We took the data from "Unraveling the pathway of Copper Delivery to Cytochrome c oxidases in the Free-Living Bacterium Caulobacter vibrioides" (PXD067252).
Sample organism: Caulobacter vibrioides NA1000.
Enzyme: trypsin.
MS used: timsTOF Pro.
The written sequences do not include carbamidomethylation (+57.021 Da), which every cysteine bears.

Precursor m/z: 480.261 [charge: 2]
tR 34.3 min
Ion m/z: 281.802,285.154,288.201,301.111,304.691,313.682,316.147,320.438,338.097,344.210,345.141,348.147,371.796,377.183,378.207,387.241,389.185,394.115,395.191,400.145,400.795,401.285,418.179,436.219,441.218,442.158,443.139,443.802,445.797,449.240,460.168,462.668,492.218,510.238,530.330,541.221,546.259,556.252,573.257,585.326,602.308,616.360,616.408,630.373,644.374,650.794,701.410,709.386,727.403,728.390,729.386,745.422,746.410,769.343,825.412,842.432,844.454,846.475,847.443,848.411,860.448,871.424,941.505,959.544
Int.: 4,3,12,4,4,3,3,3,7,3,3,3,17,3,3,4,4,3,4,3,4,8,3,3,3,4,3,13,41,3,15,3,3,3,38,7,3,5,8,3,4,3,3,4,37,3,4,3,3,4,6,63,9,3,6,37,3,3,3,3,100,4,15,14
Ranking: {"VDTNELIR": "99%"}
Modified residues: none; Chemical formula: C40H70N12O15; Monoisotopic mass: 958.5084 Da; Matched intensity: 56%; Bond coverage: 6 of 7; Protein: Beta sliding clamp (dnaN, B8GXP6); Organism: Caulobacter vibrioides; Order not shown by the fragments: I7-R8
What each peak is: 288.201 (y2+); 313.682 (y5-H2O++); 316.147 (b3+); 345.141 (internal TNE); 401.285 (y3+); 460.168 (internal DTNE); 530.330 (y4+); 541.221 (b5-H2O+); 644.374 (y5+); 727.403 (y6-H2O+); 728.390 (y6-NH3+); 745.422 (y6+); 842.432 (y7-H2O+); 860.448 (y7+)